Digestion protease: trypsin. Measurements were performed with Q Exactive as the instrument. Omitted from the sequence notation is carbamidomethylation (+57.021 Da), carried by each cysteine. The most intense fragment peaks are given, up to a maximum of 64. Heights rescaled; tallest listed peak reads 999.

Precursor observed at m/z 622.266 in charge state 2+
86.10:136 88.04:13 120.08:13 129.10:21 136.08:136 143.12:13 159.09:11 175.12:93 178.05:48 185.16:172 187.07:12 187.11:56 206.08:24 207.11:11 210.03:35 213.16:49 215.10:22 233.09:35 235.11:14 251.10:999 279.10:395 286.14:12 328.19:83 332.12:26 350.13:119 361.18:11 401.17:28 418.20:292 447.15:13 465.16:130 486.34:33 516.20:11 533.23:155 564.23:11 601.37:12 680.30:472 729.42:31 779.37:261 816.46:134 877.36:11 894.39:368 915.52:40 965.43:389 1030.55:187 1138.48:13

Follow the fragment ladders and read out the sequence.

Precursor: m/z 622.266; charge: 2+; neutral mass: 1242.517 Da.

For the y series, read from the C-terminus and start from water plus a proton (19.018):
y1 175.12: +156.10 = R
y ion 361.18: +186.06 = possibly W, or A + D, or E + G (order not shown)
y ion 418.20: +57.02 = G
y ion 533.23: +115.03 = D
y ion 680.30: +147.07 = F
y ion 779.37: +99.07 = V
y ion 894.39: +115.02 = D
y ion 965.43: +71.04 = A
Mass difference, last y ion to MH+: 278.09 = possibly D + Y, or F + M, or M + M(+15.99) (order not shown)

b ions read from the N-terminal end; the starting point is a proton (1.007):
b2 279.10: +278.09 = possibly D + Y, or F + M, or M + M(+15.99) (order not shown)
b3 350.13: +71.03 = A
b4 465.16: +115.03 = D
b5 564.23: +99.07 = V

Result: <gap 278.09>ADVFDG<gap 186.06>R, incomplete where a mass is shown.

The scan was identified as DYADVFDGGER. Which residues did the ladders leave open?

278.09 = DY (calculated 278.090)
186.06 = GE (calculated 186.064)
Total: 1242.515 Da calculated, 1242.517 Da from the precursor.

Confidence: 0.99
Peaks accounted for: a2 251.10 | y6 680.30 | b2 279.10 | y9 965.43 | y8 894.39 | y4 418.20 | y7 779.37 | y5 533.23 | Imm-Y 136.08 | b4 465.16 | b3 350.13 | y1 175.12 | int(DV-CO) 187.11 | b3-H2O 332.12 | int(DV) 215.10 | int(YA) 235.11 | a1 88.04 | Imm-F 120.08 | b4-H2O 447.15 | int(AD) 187.07 | int(ADV) 286.14 | int(YA-CO) 207.11 | y3 361.18 | y5-NH3 516.20 | y8-NH3 877.36 | b5 564.23
Likely co-fragmented peptide: LVDVSQDVIVR/2 at m/z 621.86, with b2 213.16 | b3 328.19 | y4 486.34 | y6 729.42 | y7 816.46 | y8 915.52 | y9 1030.55